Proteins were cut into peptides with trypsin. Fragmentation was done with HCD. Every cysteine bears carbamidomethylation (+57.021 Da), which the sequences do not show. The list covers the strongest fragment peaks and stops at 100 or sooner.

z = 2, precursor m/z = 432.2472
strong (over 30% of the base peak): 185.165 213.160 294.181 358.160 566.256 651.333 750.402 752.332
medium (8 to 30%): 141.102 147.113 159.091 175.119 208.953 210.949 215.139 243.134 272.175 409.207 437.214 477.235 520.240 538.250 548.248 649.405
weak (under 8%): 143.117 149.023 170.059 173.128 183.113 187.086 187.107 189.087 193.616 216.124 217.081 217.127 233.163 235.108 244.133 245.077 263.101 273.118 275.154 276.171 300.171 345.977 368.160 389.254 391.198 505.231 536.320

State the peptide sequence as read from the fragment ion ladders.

Charge 2+ and m/z 432.2472 put the neutral mass of the precursor at 862.480 Da.

y-ion series, C-terminus onward, starting at 19.018 (water plus a proton):
y1 147.113: +128.095 = K
y2 294.181: +147.068 = F
y3 409.207: +115.026 = D
y4 538.250: +129.043 = E
y5 651.333: +113.083 = L/I
y6 750.402: +99.069 = V
The gap from the last y ion to the whole peptide (MH+) is 113.09, which corresponds to L/I

Sequence matched: LVLEDFK (theoretical mass 862.480 Da). These steps cannot tell L from I.

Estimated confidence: 98%
Assignments: 147.113 y1; 294.181 y2; 409.207 y3; 538.250 y4; 651.333 y5; 750.402 y6; 213.160 b2; 276.171 y2-18; 391.198 y3-18; 520.240 y4-18; 185.165 a2; 215.139 internal-LE-28; 217.081 internal-ED-28; 235.108 internal-DF-28; 243.134 internal-LE; 245.077 internal-ED; 263.101 internal-DF; 358.160 internal-LED; 505.231 internal-LEDF